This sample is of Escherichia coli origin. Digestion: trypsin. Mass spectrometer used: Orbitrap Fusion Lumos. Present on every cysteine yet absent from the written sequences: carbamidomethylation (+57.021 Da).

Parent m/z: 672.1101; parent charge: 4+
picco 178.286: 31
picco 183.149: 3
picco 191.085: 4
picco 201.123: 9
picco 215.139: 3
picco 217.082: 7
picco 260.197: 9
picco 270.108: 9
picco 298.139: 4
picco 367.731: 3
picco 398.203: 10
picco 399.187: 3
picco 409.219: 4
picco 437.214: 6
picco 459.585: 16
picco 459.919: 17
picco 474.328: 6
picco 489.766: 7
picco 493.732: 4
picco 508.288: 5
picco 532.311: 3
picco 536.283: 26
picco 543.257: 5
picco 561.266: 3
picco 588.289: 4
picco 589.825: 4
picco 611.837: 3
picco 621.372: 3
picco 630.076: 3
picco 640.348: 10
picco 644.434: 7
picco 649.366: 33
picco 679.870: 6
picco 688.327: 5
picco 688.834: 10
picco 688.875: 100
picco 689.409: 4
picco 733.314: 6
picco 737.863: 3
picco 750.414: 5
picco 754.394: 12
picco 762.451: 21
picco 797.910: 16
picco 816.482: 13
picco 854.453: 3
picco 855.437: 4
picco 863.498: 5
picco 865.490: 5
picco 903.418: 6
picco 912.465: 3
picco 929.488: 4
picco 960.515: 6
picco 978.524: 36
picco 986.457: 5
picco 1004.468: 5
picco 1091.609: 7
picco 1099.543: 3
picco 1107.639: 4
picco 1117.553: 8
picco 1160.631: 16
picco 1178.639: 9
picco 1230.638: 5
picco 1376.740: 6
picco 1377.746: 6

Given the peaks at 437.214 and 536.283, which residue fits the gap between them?
The step is 99.069; valine (V) has residue mass 99.068 and matches it.

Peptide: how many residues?
Peptide length = 25 residues.

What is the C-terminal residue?
Lysine, i.e. K.

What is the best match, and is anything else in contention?
LDAHVLITDLSMPGDKYGDGITLIK
Conf.: high

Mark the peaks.
201.123: a2
215.139: internal IT
217.082: internal TD
260.197: y2
270.108: internal PGD
398.203: internal PGDK
409.219: a4
437.214: b4
459.585: y13^3
459.919: y13^3 13C
474.328: y4
489.766: b9^2
508.288: a5
536.283: b5
561.266: internal PGDKY
589.825: b11^2
611.837: y11^2
621.372: a6
640.348: y12^2
644.434: y6
649.366: b6
679.870: y13-18^2
688.875: y13^2
750.414: y21^3
754.394: y14^2
762.451: b7
797.910: y15^2
816.482: y8
854.453: y16^2
863.498: b8
960.515: b9-18
978.524: b9
1091.609: b10
1107.639: y10
1160.631: b11-18
1178.639: b11
1376.740: y13
1377.746: y13 13C

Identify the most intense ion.
m/z 688.875 corresponds to y13^2, i.e. the last 13 residues (PGDKYGDGITLIK), charge 2+.

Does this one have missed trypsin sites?
Yes, 1: after K16.